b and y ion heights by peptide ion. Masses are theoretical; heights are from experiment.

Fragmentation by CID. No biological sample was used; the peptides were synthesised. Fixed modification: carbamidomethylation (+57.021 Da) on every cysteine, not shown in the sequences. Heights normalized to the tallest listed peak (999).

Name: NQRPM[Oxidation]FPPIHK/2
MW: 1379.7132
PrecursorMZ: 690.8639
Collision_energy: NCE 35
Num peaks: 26
243.109 57 b2
284.172 132 y2
296.184 6 y5^2+
322.153 16 b5^2+
397.256 12 y3
399.210 123 b3
443.236 13 y7^2+
444.213 53 b7^2+
492.740 42 b8^2+
494.309 38 y4
496.263 13 b4
549.282 109 b9^2+
569.813 57 y9^2+
591.361 303 y5
617.811 999 b10^2+
643.298 106 b5
738.430 32 y6
790.366 293 b6
885.465 12 y7
887.419 50 b7
982.518 122 y8
984.472 26 b8
1097.556 727 b9
1138.619 40 y9
1234.615 106 b10
1266.678 2 y10

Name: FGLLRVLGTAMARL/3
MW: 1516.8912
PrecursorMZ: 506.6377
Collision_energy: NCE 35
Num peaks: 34
180.124 2 y3^2+
205.097 84 b2
245.644 45 y4^2+
281.163 61 y5^2+
288.203 46 y2
294.187 92 b5^2+
318.181 122 b3
331.686 52 y6^2+
343.721 123 b6^2+
359.240 293 y3
360.197 111 y7^2+
400.263 519 b7^2+
428.774 290 b8^2+
431.265 115 b4
466.273 139 y9^2+
479.298 599 b9^2+
490.281 999 y4
514.816 64 b10^2+
544.324 198 y10^2+
561.318 314 y5
580.336 104 b11^2+
587.366 110 b5
600.866 527 y11^2+
657.408 445 y12^2+
662.365 74 y6
685.919 569 y13^2+
686.435 569 b6
693.906 238 b13^2+
719.387 475 y7
799.519 136 b7
832.471 14 y8
856.540 125 b8
957.588 51 b9
1028.625 24 b10

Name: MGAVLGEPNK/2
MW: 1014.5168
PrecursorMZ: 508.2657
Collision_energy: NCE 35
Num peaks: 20
147.113 10 y1
189.069 66 b2
260.106 341 b3
261.156 53 y2
329.182 10 y6^2+
358.208 224 y3
359.175 346 b4
378.716 12 y7^2+
414.235 40 y8^2+
472.259 518 b5
487.251 135 y4
529.280 58 b6
544.273 999 y5
657.357 847 y6
658.323 402 b7
755.376 28 b8
756.425 191 y7
827.462 79 y8
869.419 46 b9
884.484 131 y9

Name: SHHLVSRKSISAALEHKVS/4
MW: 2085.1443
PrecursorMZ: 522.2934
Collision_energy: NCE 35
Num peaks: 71
157.429 5 y4^3+
159.085 3 b4^3+
167.110 8 y3^2+
192.108 2 b5^3+
200.443 4 y5^3+
205.118 9 y2
221.119 5 b6^3+
225.098 183 b2
235.640 28 y4^2+
238.124 1 b4^2+
238.138 1 y6^3+
261.817 3 y7^3+
273.152 6 b7^3+
285.496 3 y8^3+
287.658 6 b5^2+
300.161 10 y5^2+
331.174 5 b6^2+
333.213 36 y3
344.861 15 b9^3+
352.201 3 y10^3+
356.703 45 y6^2+
362.157 50 b3
381.212 6 y11^3+
382.556 7 b10^3+
392.222 26 y7^2+
409.225 17 b7^2+
411.567 19 b11^3+
423.910 16 y12^3+
435.246 27 b12^3+
470.272 182 y4
471.256 102 y9^2+
473.272 29 b8^2+
475.241 31 b4
475.944 59 y13^3+
496.620 378 b14^3+
504.955 121 y14^3+
537.977 40 y15^3+
539.634 35 b15^3+
571.314 21 y11^2+
573.331 25 b10^2+
574.310 34 b5
575.672 143 y16^3+
585.320 30 b16^3+
599.315 108 y5
621.358 999 y17^3+
628.018 135 b17^3+
635.362 38 y12^2+
652.365 48 b12^2+
661.041 316 b18^3+
661.342 316 b6
667.045 37 y18^3+
687.884 91 b13^2+
712.399 45 y6
713.412 21 y13^2+
744.426 72 b14^2+
756.928 14 y14^2+
783.436 23 y7
806.462 38 y15^2+
808.947 58 b15^2+
817.443 4 b7
854.473 7 y8
863.005 12 y16^2+
877.476 9 b16^2+
931.534 1 y17^2+
941.505 4 y9
941.524 4 b17^2+
945.538 3 b8
1032.570 1 b9
1054.589 1 y10
1145.654 1 b10
1374.760 1 b13

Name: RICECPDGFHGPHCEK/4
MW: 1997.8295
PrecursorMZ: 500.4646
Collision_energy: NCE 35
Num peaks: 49
147.113 4 y1
215.615 7 b3^2+
218.597 2 y3^2+
224.104 2 y5^3+
243.111 3 y6^3+
270.192 54 b2
276.155 2 y2
280.136 63 b4^2+
287.126 5 y4^2+
288.798 114 y7^3+
335.652 1 y5^2+
356.828 28 y9^3+
360.152 105 b5^2+
364.163 13 y6^2+
395.170 4 y10^3+
408.678 9 b6^2+
424.846 62 b10^3+
427.521 424 y11^3+
430.223 76 b3
432.693 14 y7^2+
436.186 9 y3
443.854 6 b11^3+
466.192 13 b7^2+
480.864 44 y12^3+
521.891 2 b13^3+
523.878 2 y13^3+
534.738 57 y9^2+
559.266 96 b4
568.237 8 b9^2+
573.245 3 y4
575.234 1 b14^3+
577.222 34 y14^3+
592.251 58 y10^2+
618.249 10 b15^3+
636.766 19 b10^2+
640.777 999 y11^2+
670.298 8 y5
713.803 2 b12^2+
719.296 130 b5
720.793 41 y12^2+
727.319 7 y6
782.333 1 b13^2+
785.314 5 y13^2+
862.348 4 b14^2+
931.376 3 b7
988.398 1 b8
1011.447 1 y8
1068.468 1 y9
1280.548 1 y11

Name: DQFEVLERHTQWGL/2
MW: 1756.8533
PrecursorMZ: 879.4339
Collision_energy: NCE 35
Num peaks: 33
244.093 1 b2
375.203 35 y3
391.161 21 b3
449.238 11 y7^2+
503.261 44 y4
509.254 16 b8^2+
520.204 44 b4
570.301 33 y9^2+
577.783 35 b9^2+
604.309 33 y5
619.272 128 b5
628.307 60 b10^2+
684.357 79 y11^2+
692.336 253 b11^2+
732.356 68 b6
741.368 131 y6
757.891 179 y12^2+
785.376 212 b12^2+
813.887 999 b13^2+
821.920 456 y13^2+
861.399 704 b7
897.469 139 y7
1017.500 112 b8
1026.512 144 y8
1139.596 155 y9
1154.559 126 b9
1238.664 106 y10
1255.607 111 b10
1367.707 31 y11
1383.665 80 b11
1514.775 20 y12
1626.766 1 b13
1642.834 2 y13

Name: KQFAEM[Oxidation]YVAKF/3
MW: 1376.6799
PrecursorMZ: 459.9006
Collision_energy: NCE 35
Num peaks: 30
129.084 8 b2^2+
166.086 225 y1
183.113 6 y3^2+
232.647 97 y4^2+
238.137 6 b4^2+
257.161 65 b2
294.181 256 y2
302.658 53 b5^2+
314.179 205 y5^2+
365.218 918 y3
376.176 999 b6^2+
387.696 646 y6^2+
404.229 188 b3
452.218 83 y7^2+
464.287 86 y4
475.266 164 b4
487.736 92 y8^2+
507.242 382 b8^2+
542.760 108 b9^2+
561.270 146 y9^2+
604.309 330 b5
606.808 613 b10^2+
625.300 33 y10^2+
627.350 932 y5
751.344 199 b6
774.385 47 y6
903.428 3 y7
914.408 100 b7
1013.476 42 b8
1084.513 89 b9

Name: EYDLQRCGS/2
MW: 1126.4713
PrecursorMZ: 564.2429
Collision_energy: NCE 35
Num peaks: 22
163.071 10 y2
240.105 2 y4^2+
293.113 46 b2
304.134 5 y5^2+
323.102 175 y3
360.677 85 y6^2+
403.196 14 b6^2+
408.140 64 b3
418.190 87 y7^2+
479.203 999 y4
483.211 56 b7^2+
499.722 26 y8^2+
511.722 156 b8^2+
521.224 76 b4
607.262 730 y5
649.283 83 b5
720.346 170 y6
805.384 99 b6
835.373 285 y7
965.415 26 b7
998.436 2 y8
1022.436 7 b8

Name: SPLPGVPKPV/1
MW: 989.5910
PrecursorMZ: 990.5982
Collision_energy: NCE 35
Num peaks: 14
298.176 14 b3
343.234 5 y3
395.229 2 b4
440.287 335 y4
452.250 16 b5
539.355 19 y5
551.319 464 b6
596.377 19 y6
648.372 14 b7
693.429 999 y7
776.466 117 b8
806.513 242 y8
873.519 26 b9
903.566 19 y9

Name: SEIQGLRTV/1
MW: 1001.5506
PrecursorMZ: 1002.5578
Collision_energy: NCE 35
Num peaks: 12
330.166 14 b3
375.235 11 y3
458.225 10 b4
488.319 8 y4
515.246 30 b5
545.341 27 y5
628.330 27 b6
673.399 29 y6
784.431 239 b7
786.483 999 y7
885.479 100 b8
915.526 9 y8